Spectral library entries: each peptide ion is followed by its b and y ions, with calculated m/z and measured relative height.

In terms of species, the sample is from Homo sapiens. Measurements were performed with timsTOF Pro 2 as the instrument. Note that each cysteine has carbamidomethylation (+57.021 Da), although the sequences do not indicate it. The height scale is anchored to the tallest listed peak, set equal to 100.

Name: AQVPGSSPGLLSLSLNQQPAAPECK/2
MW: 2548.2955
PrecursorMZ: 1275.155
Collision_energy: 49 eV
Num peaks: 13
299.171 65 b3+
533.239 30 y4+
604.276 14 y5+
627.310 16 b7+
772.366 100 y7+
894.468 31 b10+
900.424 30 y8+
1007.552 13 b11+
1028.483 13 y9+
1094.584 13 b12+
1207.668 47 b13+
1255.610 99 y11+
1342.642 17 y12+

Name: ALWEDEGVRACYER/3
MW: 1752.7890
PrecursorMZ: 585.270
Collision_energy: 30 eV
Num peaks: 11
371.208 56 b3+
467.225 10 y3+
505.745 60 y8++
570.267 100 y9++
615.277 37 b5+
627.780 64 y10++
692.302 64 y11++
785.341 70 y12++
1254.553 24 y10+
1287.579 53 b11+
1383.596 22 y11+

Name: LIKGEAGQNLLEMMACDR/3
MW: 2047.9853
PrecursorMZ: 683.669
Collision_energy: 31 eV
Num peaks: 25
227.175 91 b2+
290.146 24 y2+
326.631 24 y5++
355.270 42 b3+
392.151 35 y6++
450.177 24 y3+
456.251 23 b9++
512.793 40 b10++
513.214 37 y8++
521.214 100 y4+
569.335 89 b11++
612.372 75 b6+
633.856 57 b12++
652.254 57 y5+
783.295 38 y6+
797.452 11 b8+
847.868 65 y15++
911.495 47 b9+
912.337 70 y7+
968.458 24 y17++
1024.579 12 b10+
1025.421 41 y8+
1138.505 29 y9+
1252.548 13 y10+
1266.705 11 b12+

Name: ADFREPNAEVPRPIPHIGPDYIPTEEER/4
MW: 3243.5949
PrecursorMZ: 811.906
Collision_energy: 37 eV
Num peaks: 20
380.677 27 y6++
433.204 52 y3+
437.219 71 y7++
490.241 61 b4+
619.283 29 b5+
624.791 32 y10++
663.294 42 y5+
760.347 100 y6+
796.913 31 b14++
913.968 67 b16++
931.968 63 y16++
970.510 48 b17++
999.021 38 b18++
1010.018 13 y17++
1030.459 47 b9+
1036.495 47 y8+
1151.521 58 y9+
1248.574 21 y10+
1305.596 35 y11+
1418.680 33 y12+

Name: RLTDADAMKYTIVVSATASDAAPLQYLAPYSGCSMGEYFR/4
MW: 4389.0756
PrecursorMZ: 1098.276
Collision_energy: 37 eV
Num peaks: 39
322.187 57 y2+
485.251 78 y3+
486.267 78 b4+
583.287 72 b10++
597.239 47 y10++
633.811 53 b11++
671.315 93 y5+
690.353 32 b12++
727.297 69 y12++
762.816 82 y13++
789.421 28 b14++
819.358 58 y14++
832.937 89 b15++
868.456 64 b16++
874.409 62 b8+
900.890 69 y15++
918.980 29 b17++
1049.418 86 y8+
1055.528 56 b20++
1069.987 100 y18++
1091.046 88 b21++
1106.439 46 y9+
1126.565 62 b22++
1141.024 31 y20++
1193.471 74 y10+
1231.633 15 b24++
1242.054 39 y22++
1277.573 29 y23++
1295.663 62 b25++
1328.096 31 y24++
1363.615 38 y25++
1377.194 75 b26++
1379.699 19 b12+
1433.736 19 b27++
1453.588 18 y12+
1469.255 58 b28++
1524.625 58 y13+
1613.265 18 y30++
1637.709 40 y14+

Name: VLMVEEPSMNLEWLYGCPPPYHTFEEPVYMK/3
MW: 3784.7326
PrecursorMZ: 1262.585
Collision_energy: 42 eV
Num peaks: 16
344.200 66 b3+
443.269 80 b4+
572.311 50 b5+
701.354 93 b6+
798.407 46 b7+
867.913 23 y14++
976.440 82 y16++
1207.553 73 y19++
1243.606 73 b11+
1280.598 62 y10+
1446.166 45 b24++
1494.674 68 y24++
1543.200 43 y25++
1607.722 20 y26++
1672.243 20 y27++
1673.269 100 b28++

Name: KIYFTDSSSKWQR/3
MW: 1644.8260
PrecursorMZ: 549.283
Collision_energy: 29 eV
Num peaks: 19
303.178 54 y2+
396.212 73 y6++
439.728 49 y7++
489.257 47 y3+
497.241 11 y8++
547.765 29 y9++
617.352 47 y4+
621.299 59 y10++
672.335 100 b11++
702.831 65 y11++
704.384 38 y5+
759.373 56 y12++
791.416 27 y6+
855.425 11 b7+
878.448 56 y7+
993.475 13 y8+
1094.522 66 y9+
1241.591 35 y10+
1404.654 11 y11+

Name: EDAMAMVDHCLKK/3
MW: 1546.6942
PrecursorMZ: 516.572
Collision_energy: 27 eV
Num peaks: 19
245.077 21 b2+
275.208 14 y2+
316.114 16 b3+
343.194 87 y5++
388.292 10 y3+
400.708 30 y6++
447.154 5 b4+
450.242 25 y7++
515.762 71 y8++
548.323 13 y4+
551.281 100 y9++
616.801 20 y10++
652.320 23 y11++
685.381 18 y5+
709.833 12 y12++
800.408 23 y6+
899.477 28 y7+
1030.517 23 y8+
1101.554 12 y9+